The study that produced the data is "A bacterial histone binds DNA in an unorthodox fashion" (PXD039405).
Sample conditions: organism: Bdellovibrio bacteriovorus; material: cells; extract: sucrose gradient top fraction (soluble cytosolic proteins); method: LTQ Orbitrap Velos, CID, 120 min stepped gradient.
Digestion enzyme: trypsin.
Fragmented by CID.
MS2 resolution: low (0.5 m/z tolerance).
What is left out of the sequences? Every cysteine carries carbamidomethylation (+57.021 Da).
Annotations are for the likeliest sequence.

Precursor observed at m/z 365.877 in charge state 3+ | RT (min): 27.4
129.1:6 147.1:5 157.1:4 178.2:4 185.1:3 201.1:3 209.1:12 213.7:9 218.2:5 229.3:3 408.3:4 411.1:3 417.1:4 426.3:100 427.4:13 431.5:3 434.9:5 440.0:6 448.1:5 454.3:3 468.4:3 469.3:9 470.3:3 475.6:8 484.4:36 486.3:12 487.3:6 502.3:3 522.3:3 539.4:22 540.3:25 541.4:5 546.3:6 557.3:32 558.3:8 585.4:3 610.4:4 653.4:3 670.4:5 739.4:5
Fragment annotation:
y1-H2O	129.1
y1	147.1
y3²⁺	178.2
y4²⁺	213.7
y2	218.2
y4	426.3
y4 M+1	427.4
y8²⁺	434.9
b4-H2O	468.4
b4-NH3	469.3
b4-NH3 M+1	470.3
y9²⁺	484.4
b4	486.3
y5-NH3	522.3
y5	539.4
b5-NH3	540.3
b5-NH3 M+1	541.4
b5	557.3
b5 M+1	558.3
y6	610.4
b6-NH3	653.4
b6	670.4
y7	739.4
Candidate: KVEEAIAHAK
Estimated probability: 0.99
Mods: none; Calculated monoisotopic mass: 1094.6084 Da; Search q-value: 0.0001; Source protein: Endonuclease MutS2 (mutS2, A0A1Z3NA11); Residues: 573-582; Species: Bdellovibrio bacteriovorus; Neutral mass: 1094.609 Da